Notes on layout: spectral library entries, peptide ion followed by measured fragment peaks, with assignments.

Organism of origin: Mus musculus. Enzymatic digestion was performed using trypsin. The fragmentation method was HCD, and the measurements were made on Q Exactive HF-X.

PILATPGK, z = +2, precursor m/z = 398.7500
70.066 68 imm P
72.082 17
74.061 4 imm T
84.045 7
84.081 34 imm K-NH3
86.097 56 imm L/I
86.103 3
110.072 22
120.081 21
129.102 47 y1-H2O
130.087 20 y1-NH3
136.076 7
140.071 3
140.143 3
141.066 3
141.102 3
147.113 31 y1
155.118 3
157.134 3 LA-CO internal
164.119 3
166.061 16
169.097 5
169.133 4
173.092 4 AT internal
173.129 4
175.120 8
183.149 100 a2
185.128 4 LA internal
186.124 10 y2-H2O
197.129 3
199.181 3
203.102 7
204.134 8 y2
207.113 4
209.140 6
211.144 36 b2
216.124 5
217.137 5
217.398 7
220.108 12
231.097 3
237.135 23
245.132 4
247.109 3
257.139 5
260.196 4
283.175 6 y3-H2O
285.135 7
301.187 60 y3
324.227 4 b3
357.250 15
362.200 5
366.552 13
371.208 3
384.206 4
402.235 9 y4
428.286 8
455.259 3 y5-H2O
471.234 3
473.271 3 y5
481.781 4
568.343 4 y6-H2O
586.355 18 y6
613.400 3
Certainty: 0.99